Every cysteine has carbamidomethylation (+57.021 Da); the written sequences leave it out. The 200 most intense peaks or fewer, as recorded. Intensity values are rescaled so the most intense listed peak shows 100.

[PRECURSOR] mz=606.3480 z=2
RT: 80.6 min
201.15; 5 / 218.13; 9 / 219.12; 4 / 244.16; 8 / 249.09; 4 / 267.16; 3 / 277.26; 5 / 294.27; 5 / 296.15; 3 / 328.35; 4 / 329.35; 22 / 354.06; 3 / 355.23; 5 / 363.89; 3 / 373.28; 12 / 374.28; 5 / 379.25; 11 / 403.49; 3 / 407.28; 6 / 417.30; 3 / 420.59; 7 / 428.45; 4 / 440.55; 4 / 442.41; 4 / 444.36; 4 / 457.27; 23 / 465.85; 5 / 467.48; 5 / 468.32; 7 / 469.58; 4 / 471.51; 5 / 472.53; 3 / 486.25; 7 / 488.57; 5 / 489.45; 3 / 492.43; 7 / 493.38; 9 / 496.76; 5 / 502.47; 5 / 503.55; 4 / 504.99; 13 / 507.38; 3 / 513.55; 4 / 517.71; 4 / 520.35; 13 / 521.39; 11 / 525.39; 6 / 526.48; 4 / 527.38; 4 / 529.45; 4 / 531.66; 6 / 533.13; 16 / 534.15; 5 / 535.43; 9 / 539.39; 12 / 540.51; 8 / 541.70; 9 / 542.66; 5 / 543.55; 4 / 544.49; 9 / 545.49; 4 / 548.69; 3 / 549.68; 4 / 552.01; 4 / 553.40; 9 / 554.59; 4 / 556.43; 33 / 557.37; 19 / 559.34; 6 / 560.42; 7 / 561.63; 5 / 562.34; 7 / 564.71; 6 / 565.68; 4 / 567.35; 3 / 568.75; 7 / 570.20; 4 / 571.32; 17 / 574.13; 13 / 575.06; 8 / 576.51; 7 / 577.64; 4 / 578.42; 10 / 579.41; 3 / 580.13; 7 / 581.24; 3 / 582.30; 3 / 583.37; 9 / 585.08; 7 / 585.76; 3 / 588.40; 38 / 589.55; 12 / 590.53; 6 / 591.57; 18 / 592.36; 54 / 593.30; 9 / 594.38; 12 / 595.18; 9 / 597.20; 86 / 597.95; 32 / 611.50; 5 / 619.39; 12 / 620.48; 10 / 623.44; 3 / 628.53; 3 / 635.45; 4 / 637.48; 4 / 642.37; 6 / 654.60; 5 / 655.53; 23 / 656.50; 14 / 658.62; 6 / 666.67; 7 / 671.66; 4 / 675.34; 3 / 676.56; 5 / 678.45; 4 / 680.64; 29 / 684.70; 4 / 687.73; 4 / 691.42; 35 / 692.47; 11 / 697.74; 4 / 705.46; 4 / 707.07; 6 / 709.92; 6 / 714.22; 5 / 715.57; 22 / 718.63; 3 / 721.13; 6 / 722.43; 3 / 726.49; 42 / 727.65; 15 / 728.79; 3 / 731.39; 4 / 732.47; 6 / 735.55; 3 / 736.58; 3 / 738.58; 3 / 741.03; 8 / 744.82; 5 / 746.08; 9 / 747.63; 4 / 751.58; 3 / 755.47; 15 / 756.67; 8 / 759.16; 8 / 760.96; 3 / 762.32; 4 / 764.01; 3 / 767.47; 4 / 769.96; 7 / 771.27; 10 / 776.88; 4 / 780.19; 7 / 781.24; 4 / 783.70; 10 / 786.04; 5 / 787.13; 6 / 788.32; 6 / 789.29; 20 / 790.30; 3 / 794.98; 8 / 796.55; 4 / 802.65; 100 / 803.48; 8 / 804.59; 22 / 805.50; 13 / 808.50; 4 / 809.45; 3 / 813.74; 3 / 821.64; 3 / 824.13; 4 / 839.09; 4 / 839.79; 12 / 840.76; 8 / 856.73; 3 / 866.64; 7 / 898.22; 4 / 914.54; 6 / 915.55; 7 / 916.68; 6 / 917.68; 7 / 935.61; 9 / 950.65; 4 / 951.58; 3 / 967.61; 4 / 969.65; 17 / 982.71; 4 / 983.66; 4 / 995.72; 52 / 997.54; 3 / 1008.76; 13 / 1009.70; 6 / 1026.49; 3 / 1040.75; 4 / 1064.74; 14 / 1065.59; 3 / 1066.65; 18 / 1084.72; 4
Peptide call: EGWIAVVKPGR (99%)
Mass error: -0.7 ppm; Explained intensity: 17%; Cleavages seen: 6 of 10; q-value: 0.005; Protein: Large ribosomal subunit protein uL16 (rplP, A6QJ85); Residues the ladder does not order: E1-W3, P9-R11
Annotated peaks:
329.35  y3
355.23  b3-H2O
373.28  b3
457.27  y4
468.32  b4-H2O
486.25  b4
539.39  y5-NH3 or b5-H2O
556.43  y5
597.20  precursor-H2O++
655.53  y6
726.49  y7
727.65  y7 isotope
755.47  b7
756.67  b7 isotope

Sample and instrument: Taxonomy: Staphylococcus aureus subsp. aureus str. Newman. Sample details: strain: Newman; material: cells; medium: chemically defined medium without methionine; treatment: methionine addition after methionine deprivation; dose: 10 mM methionine; time: 240 min after methionine addition; method: Orbitrap Elite, label-free. For digestion, trypsin was used. Fragmentation type: CID. Fragment masses are of low resolution, good to about 0.5 m/z.